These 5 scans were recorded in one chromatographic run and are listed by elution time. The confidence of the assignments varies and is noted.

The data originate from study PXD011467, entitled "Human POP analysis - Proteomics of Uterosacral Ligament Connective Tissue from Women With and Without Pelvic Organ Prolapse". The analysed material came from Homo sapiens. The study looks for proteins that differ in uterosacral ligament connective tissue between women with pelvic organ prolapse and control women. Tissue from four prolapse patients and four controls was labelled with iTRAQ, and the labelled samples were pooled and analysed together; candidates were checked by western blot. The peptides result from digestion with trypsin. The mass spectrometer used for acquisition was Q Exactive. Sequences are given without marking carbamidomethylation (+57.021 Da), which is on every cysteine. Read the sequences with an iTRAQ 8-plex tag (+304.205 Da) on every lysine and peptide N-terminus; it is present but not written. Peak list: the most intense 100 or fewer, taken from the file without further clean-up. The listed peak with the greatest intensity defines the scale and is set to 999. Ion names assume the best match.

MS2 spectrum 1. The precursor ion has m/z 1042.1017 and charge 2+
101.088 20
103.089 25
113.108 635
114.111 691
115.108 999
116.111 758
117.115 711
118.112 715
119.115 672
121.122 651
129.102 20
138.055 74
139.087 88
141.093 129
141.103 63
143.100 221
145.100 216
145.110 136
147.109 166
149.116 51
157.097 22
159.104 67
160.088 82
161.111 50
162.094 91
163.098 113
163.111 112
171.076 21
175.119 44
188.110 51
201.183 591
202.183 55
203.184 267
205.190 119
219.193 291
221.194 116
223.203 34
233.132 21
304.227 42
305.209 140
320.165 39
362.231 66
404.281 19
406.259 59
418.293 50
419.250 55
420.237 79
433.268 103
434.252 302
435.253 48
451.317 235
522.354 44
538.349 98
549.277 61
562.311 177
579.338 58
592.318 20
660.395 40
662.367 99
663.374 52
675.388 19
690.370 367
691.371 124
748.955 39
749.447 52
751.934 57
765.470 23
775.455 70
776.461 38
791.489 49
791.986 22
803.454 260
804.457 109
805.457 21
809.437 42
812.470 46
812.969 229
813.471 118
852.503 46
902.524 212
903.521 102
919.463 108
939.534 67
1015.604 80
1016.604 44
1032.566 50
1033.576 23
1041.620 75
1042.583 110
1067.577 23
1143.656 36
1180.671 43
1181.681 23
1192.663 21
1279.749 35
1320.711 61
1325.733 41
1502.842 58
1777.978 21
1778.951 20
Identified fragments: y1 at 451.317, y2 at 538.349, y5 at 765.470, y6 at 852.503, y7 at 939.534, y8 at 1067.577, y9 at 1180.671, y10 at 1279.749, b1 at 434.252, b2 at 562.311, b3 at 690.370, b4 at 803.454, b5 at 902.524, b6 at 1015.604, b7 at 1143.656, y12-H2O 2+ at 751.934, a1 at 406.259, a3 at 662.367, a4 at 775.455, whole tag at 305.209, tag reporter at 113.108, tag reporter at 114.111, tag reporter at 115.108, tag reporter at 116.111, tag reporter at 117.115, tag reporter at 118.112, tag reporter at 119.115, tag reporter at 121.122, b1 iso1 at 435.253, a3 iso1 at 663.374, b3 iso1 at 691.371, a4 iso1 at 776.461, b4 iso1 at 804.457, b4 iso2 at 805.457, b5 iso1 at 903.521, b6 iso1 at 1016.604, y9 iso1 at 1181.681
Candidate: EQQIVIQSSGGLSK picked at isotope +1
P(correct): 99%
Explained intensity: 63%
Cleavages seen: 11 of 13
From protein: Stress-70 protein, mitochondrial (HSPA9, P38646)
Organism: Homo sapiens

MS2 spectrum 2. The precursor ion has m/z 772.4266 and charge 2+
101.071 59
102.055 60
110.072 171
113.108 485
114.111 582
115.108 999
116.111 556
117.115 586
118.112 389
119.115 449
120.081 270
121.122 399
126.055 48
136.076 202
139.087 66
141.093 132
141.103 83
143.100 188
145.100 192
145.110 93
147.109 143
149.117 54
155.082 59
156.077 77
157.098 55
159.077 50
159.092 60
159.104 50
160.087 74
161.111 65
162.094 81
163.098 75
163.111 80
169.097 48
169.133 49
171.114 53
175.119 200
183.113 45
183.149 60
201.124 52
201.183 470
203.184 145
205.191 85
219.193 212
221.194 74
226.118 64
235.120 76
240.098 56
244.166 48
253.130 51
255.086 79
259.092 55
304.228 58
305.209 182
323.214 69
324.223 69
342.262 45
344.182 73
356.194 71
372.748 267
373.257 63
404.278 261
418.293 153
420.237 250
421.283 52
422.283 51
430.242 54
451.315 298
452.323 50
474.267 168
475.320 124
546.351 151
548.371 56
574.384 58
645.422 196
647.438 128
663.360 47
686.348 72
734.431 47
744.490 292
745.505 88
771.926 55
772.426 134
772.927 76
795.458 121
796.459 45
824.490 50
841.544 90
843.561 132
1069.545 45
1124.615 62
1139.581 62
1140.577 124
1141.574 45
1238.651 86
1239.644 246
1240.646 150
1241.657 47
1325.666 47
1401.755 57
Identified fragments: y1 at 175.119, y4 at 474.267, y9 at 1069.545, y10 at 1140.577, b1 at 404.278, b2 at 475.320, b3 at 574.384, y3-NH3 at 356.194, p 2+ at 772.426, tag reporter at 113.108, tag reporter at 114.111, tag reporter at 115.108, tag reporter at 116.111, tag reporter at 117.115, tag reporter at 118.112, tag reporter at 119.115, tag reporter at 121.122, p 2+ iso1 at 772.927, y10 iso1 at 1141.574
Candidate: VAVFFSN[+0.9840]TPTR
P(correct): 60%

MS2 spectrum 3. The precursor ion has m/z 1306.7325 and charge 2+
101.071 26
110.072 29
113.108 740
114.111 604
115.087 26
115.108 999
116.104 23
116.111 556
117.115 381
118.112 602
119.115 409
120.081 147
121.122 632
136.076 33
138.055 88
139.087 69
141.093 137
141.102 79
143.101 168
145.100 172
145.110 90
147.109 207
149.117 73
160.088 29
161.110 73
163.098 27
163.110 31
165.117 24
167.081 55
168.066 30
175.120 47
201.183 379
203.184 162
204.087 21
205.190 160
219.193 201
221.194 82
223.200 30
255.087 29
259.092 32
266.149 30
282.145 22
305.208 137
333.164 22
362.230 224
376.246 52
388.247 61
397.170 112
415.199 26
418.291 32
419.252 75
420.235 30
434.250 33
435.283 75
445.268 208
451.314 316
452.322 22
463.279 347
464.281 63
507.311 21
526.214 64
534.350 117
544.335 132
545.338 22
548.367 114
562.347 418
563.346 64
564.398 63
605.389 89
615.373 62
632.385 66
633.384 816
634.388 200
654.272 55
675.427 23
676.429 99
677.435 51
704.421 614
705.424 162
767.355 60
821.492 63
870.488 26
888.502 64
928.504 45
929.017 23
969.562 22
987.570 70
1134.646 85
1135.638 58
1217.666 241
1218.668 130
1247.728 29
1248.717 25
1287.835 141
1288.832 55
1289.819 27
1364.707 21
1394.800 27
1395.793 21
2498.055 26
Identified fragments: y1 at 451.314, y2 at 564.398, y4 at 821.492, y8 at 1217.666, b1 at 362.230, b2 at 463.279, b3 at 562.347, b4 at 633.384, b5 at 704.421, b7 at 888.502, b8 at 987.570, b9 at 1134.646, b10 at 1247.728, b11 at 1394.800, y3-NH3 at 675.427, b2-H2O at 445.268, b3-H2O at 544.335, b4-H2O at 615.373, b7-H2O at 870.488, b8-H2O at 969.562, a2 at 435.283, a3 at 534.350, a4 at 605.389, a5 at 676.429, internal PPS at 282.145, internal PPSD at 397.170, internal PPSDE at 526.214, internal PPSDEQ at 654.272, Q immonium at 101.071, whole tag at 305.208, tag reporter at 113.108, tag reporter at 114.111, tag reporter at 115.108, tag reporter at 116.104, tag reporter at 116.111, tag reporter at 117.115, tag reporter at 118.112, tag reporter at 119.115, tag reporter at 121.122, y1 iso1 at 452.322, b2 iso1 at 464.281, b3-H2O iso1 at 545.338, b3 iso1 at 563.346, b4 iso1 at 634.388, a5 iso1 at 677.435, b5 iso1 at 705.424, y8 iso1 at 1218.668, b11 iso1 at 1395.793
Candidate: GTVAAPSVFIFPPSDEQLK picked at isotope +1
P(correct): 99%
Explained intensity: 73%
Cleavages seen: 13 of 18
From protein: Immunoglobulin kappa light chain (P0DOX7)
Organism: Homo sapiens

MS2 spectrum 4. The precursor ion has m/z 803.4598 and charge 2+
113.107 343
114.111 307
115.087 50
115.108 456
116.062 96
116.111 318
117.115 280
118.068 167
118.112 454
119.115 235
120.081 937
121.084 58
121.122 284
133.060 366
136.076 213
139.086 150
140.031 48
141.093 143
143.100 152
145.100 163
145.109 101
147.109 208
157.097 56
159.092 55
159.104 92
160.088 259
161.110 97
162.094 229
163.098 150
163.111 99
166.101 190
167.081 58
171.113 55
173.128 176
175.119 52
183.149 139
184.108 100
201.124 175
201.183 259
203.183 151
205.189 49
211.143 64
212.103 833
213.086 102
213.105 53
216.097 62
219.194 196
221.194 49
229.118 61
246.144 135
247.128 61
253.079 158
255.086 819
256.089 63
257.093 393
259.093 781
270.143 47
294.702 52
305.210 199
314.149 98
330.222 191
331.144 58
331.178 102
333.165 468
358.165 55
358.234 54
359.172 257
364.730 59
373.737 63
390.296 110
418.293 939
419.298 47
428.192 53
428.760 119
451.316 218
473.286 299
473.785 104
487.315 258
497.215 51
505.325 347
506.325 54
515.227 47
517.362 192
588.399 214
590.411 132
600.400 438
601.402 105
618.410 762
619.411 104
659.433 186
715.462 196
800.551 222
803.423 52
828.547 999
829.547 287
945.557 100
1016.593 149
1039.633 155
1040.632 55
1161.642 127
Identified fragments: y1 at 133.060, y2 at 246.144, b1 at 418.293, b2 at 505.325, b3 at 618.410, b4 at 715.462, b5 at 828.547, b7 at 1039.633, y2-NH3 at 229.118, b2-H2O at 487.315, b3-H2O at 600.400, a1 at 390.296, a3 at 590.411, a5 at 800.551, internal PNF at 359.172, whole tag at 305.210, tag reporter at 113.107, tag reporter at 114.111, tag reporter at 115.108, tag reporter at 116.111, tag reporter at 117.115, tag reporter at 118.112, tag reporter at 119.115, tag reporter at 121.122, b1 iso1 at 419.298, b2 iso1 at 506.325, b3-H2O iso1 at 601.402, b3 iso1 at 619.411, b5 iso1 at 829.547, b7 iso1 at 1040.632
Candidate: ISLPLPNFSSLN
P(correct): 99%
Explained intensity: 43%
Cleavages seen: 8 of 11
From protein: Vimentin (VIM, P08670)
Organism: Homo sapiens

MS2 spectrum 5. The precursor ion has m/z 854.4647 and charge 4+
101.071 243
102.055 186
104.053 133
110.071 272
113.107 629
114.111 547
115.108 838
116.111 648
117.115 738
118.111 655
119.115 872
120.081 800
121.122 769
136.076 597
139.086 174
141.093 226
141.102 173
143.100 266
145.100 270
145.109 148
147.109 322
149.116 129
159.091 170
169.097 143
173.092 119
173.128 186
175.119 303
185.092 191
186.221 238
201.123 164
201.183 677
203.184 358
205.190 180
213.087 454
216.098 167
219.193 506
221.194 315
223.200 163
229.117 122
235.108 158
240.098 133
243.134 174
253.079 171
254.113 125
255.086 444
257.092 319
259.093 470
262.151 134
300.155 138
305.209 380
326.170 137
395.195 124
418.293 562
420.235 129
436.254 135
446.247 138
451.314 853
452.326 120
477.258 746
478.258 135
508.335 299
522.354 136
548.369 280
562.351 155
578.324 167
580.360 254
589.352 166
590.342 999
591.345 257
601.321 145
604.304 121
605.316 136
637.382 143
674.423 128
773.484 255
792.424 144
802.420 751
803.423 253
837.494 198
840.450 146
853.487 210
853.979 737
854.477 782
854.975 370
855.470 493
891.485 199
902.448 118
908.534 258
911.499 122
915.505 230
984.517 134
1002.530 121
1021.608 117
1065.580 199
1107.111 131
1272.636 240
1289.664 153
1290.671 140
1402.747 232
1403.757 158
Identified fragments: y1 at 451.314, y2 at 508.335, y3 at 637.382, y5 at 837.494, y6 at 908.534, y7 at 1021.608, b2 at 477.258, b3 at 590.342, b5 at 802.420, b6 at 915.505, b7 at 1002.530, b7-H2O at 984.517, a3 at 562.351, internal LDA at 300.155, internal DIP at 326.170, Q immonium at 101.071, E immonium at 102.055, H immonium at 110.071, whole tag at 305.209, tag reporter at 113.107, tag reporter at 114.111, tag reporter at 115.108, tag reporter at 116.111, tag reporter at 117.115, tag reporter at 118.111, tag reporter at 119.115, tag reporter at 121.122, b2 iso1 at 478.258, b3 iso1 at 591.345, b5 iso1 at 803.423
Candidate: GDIPDLSQAPSSLLDALEQHLASLEGK picked at isotope +2
P(correct): 90%
Explained intensity: 42%
Cleavages seen: 11 of 26
From protein: Phosphatidylinositol-binding clathrin assembly protein (PICALM, Q13492)
Organism: Homo sapiens